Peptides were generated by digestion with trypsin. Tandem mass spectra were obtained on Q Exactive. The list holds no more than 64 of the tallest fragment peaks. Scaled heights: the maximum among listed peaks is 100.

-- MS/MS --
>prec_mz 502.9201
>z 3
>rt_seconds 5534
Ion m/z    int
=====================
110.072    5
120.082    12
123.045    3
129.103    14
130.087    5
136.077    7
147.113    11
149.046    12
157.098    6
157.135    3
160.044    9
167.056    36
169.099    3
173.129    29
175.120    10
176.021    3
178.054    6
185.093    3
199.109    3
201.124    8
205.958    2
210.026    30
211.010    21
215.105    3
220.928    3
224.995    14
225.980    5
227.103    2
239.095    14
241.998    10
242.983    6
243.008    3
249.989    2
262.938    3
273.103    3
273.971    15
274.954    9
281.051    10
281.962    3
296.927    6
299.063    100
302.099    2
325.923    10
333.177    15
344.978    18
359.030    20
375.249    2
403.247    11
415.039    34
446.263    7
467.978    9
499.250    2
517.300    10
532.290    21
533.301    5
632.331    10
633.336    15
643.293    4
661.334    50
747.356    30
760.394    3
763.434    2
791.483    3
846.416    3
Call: RVFEEVDDALGEK
Assignment confidence: very strong
Mods: none
Chemical formula: C65H103N17O24
Share of listed intensity explained: 29%
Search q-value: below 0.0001
Matched peaks: [(120.082, "immonium F"), (129.103, "y1-H2O"), (130.087, "y1-NH3"), (147.113, "y1"), (302.099, "int DDA"), (333.177, "y3"), (375.249, "a3"), (403.247, "b3"), (446.263, "y4"), (517.300, "y5"), (532.290, "b4"), (632.331, "y6"), (633.336, "a5"), (661.334, "b5"), (747.356, "y7"), (846.416, "y8")]